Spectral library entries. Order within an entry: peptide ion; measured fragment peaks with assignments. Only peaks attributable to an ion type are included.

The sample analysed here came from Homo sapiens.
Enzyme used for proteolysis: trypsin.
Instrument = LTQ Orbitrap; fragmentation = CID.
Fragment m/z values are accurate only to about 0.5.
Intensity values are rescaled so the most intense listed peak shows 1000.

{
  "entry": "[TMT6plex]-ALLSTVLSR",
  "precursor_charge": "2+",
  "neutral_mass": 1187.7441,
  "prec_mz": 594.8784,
  "ions": [[273.20, 67, "a_1"], [301.19, 162, "b_1"], [358.14, 59, "y_3-17"], [375.33, 70, "y_3"], [414.28, 176, "b_2"], [527.31, 146, "b_3"], [585.67, 1000, "parent-18^2+"], [614.35, 70, "b_4"], [662.22, 213, "y_6"], [663.33, 66, "y_6 iso1"], [697.36, 133, "b_5-18"], [715.36, 232, "b_5"], [775.42, 192, "y_7"], [776.36, 59, "y_7 iso1"], [796.40, 158, "b_6-18"], [814.49, 369, "b_6"], [815.43, 136, "b_6 iso1"], [888.47, 259, "y_8"], [889.42, 77, "y_8 iso1"], [927.50, 218, "b_7"], [1014.54, 154, "b_8"]]
}
Probability: 0.99